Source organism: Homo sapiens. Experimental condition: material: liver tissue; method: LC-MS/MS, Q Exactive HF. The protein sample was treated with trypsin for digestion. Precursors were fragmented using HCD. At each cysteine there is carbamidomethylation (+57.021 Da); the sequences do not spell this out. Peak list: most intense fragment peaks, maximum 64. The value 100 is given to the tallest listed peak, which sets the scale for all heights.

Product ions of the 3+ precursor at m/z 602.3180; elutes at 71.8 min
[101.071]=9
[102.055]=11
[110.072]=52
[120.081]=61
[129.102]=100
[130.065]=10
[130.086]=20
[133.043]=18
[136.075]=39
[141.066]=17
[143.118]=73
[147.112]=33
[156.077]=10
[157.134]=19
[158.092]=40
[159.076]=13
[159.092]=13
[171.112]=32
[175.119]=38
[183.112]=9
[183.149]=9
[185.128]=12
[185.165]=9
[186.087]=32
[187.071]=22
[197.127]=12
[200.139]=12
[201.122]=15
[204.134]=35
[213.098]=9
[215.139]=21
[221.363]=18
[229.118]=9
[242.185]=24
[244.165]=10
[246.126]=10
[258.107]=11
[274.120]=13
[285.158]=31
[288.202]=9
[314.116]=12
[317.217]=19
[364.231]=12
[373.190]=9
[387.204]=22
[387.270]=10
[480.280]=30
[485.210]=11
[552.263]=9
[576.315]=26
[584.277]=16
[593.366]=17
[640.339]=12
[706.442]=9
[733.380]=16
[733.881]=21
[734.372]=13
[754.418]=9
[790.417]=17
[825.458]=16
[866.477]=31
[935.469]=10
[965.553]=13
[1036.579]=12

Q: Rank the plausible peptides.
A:
1. NAVANNNAAVCLLYLGK [confident, 99%]

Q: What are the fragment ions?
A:
147.112	y1
204.134	y2
317.217	y3
480.280	y4
593.366	y5
706.442	y6
866.477	y7
965.553	y8
1036.579	y9
186.087	b2
285.158	b3
584.277	b6
129.102	y1-H2O
130.086	y1-NH3
158.092	a2
373.190	int. VCL
387.204	int. CLL
133.043	immonium C(cam)
136.075	immonium Y